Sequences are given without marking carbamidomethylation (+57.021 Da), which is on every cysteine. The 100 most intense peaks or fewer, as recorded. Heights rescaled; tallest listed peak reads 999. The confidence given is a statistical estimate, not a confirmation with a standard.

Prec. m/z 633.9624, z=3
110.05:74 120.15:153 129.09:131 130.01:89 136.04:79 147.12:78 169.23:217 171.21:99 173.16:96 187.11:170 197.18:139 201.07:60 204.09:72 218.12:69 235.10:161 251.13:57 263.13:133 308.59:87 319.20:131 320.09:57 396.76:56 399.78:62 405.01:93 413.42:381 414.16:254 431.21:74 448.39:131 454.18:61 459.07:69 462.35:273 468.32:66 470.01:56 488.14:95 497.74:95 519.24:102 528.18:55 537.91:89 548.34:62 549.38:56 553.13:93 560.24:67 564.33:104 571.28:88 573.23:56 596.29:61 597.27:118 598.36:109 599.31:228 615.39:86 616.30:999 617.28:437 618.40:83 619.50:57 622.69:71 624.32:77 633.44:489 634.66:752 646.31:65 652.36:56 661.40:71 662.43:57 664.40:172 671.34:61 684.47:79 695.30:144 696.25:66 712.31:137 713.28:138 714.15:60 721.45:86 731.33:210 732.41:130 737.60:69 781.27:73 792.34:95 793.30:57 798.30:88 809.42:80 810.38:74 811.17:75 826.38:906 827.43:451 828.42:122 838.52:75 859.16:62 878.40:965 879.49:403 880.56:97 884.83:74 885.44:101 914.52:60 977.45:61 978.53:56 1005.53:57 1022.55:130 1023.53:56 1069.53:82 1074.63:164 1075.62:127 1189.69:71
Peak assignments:
147.12,y1 +K
204.09,y2 +G
319.20,y3 +D
519.24,y5 +AE
616.30,y6 +P
731.33,y7 +D
878.40,y8 +F
977.45,y9 +V
1074.63,y10 +P
537.91,y10 2+
263.13,b2 +MM
712.31,b6
826.38,b7 +N
414.16,b7 2+
462.35,b8 2+ +P
1022.55,b9 +V
129.09,y1-H2O
187.11,y2-NH3
713.28,y7-H2O
695.30,b6-NH3
809.42,b7-NH3
235.10,a2
571.28,a5
599.31,b5 or y6-NH3
110.05,imm H
120.15,imm F
617.28,y6 isotope
696.25,b6-NH3 isotope
714.15,y7-H2O isotope
732.41,y7 isotope
827.43,b7 isotope
879.49,y8 isotope
1023.53,b9 isotope
1075.62,y10 isotope
Assignment: MMQAHINPVFDPAEDGK - almost certain, 99%
Chemical formula: C82H126N22O26S2
Calculated mass: 1898.8655 Da
Matched intensity: 54%
Cleavages seen: 11 of 16
Protein: Solute carrier family 12 member 3 (SLC12A3, P55017)
Position in protein: 785-801
Taxon: Homo sapiens

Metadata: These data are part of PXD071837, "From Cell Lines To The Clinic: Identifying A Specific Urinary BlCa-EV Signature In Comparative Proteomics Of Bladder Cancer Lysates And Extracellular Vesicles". Sample species: Homo sapiens. Proteins were cut into peptides with trypsin. Acquisition: HCD on Orbitrap Eclipse. MS2 resolution: low (0.5 m/z tolerance).